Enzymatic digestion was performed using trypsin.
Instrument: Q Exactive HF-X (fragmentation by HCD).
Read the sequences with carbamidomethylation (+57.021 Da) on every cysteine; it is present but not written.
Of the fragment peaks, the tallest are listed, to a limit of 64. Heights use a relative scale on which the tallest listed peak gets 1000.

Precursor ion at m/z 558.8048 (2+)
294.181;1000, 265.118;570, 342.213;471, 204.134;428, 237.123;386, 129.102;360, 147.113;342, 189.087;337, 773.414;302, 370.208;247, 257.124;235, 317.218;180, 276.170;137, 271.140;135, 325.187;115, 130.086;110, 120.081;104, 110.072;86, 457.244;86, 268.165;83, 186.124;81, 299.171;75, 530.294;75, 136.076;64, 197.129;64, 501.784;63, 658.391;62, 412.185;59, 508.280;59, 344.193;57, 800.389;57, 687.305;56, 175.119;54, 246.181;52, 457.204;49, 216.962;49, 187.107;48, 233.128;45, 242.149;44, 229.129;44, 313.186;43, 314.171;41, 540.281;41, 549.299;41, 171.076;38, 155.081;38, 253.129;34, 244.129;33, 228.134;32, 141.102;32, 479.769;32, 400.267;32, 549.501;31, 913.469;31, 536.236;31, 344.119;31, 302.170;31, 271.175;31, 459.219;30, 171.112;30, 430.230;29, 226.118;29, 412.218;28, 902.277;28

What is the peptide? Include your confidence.
TK[+114.0429]DNNLLGK - confident

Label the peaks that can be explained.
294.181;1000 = ?, 265.118;570 = ?, 342.213;471 = ?, 204.134;428 = y2, 237.123;386 = ?, 129.102;360 = y1-H2O, 147.113;342 = y1, 189.087;337 = ?, 773.414;302 = y7, 370.208;247 = ?, 257.124;235 = ?, 317.218;180 = y3, 276.170;137 = ?, 271.140;135 = ?, 325.187;115 = ?, 130.086;110 = y1-NH3, 120.081;104 = ?, 110.072;86 = ?, 457.244;86 = b7 2+, 268.165;83 = ?, 186.124;81 = y2-H2O, 299.171;75 = ?, 530.294;75 = ?, 136.076;64 = ?, 197.129;64 = ?, 501.784;63 = ?, 658.391;62 = y6, 412.185;59 = ?, 508.280;59 = y8 2+, 344.193;57 = b2, 800.389;57 = b6, 687.305;56 = b5, 175.119;54 = ?, 246.181;52 = ?, 457.204;49 = DNNL internal, 216.962;49 = ?, 187.107;48 = y2-NH3, 233.128;45 = ?, 242.149;44 = ?, 229.129;44 = ?, 313.186;43 = ?, 314.171;41 = ?, 540.281;41 = ?, 549.299;41 = ?, 171.076;38 = ?, 155.081;38 = ?, 253.129;34 = ?, 244.129;33 = ?, 228.134;32 = ?, 141.102;32 = ?, 479.769;32 = ?, 400.267;32 = ?, 549.501;31 = ?, 913.469;31 = b7, 536.236;31 = ?, 344.119;31 = DNN internal, 302.170;31 = ?, 271.175;31 = ?, 459.219;30 = b3, 171.112;30 = ?, 430.230;29 = ?, 226.118;29 = ?, 412.218;28 = ?, 902.277;28 = ?

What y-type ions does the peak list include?
y1, y2, y3, y6, y7 and y8.

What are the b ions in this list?
b2, b3, b5, b6 and b7.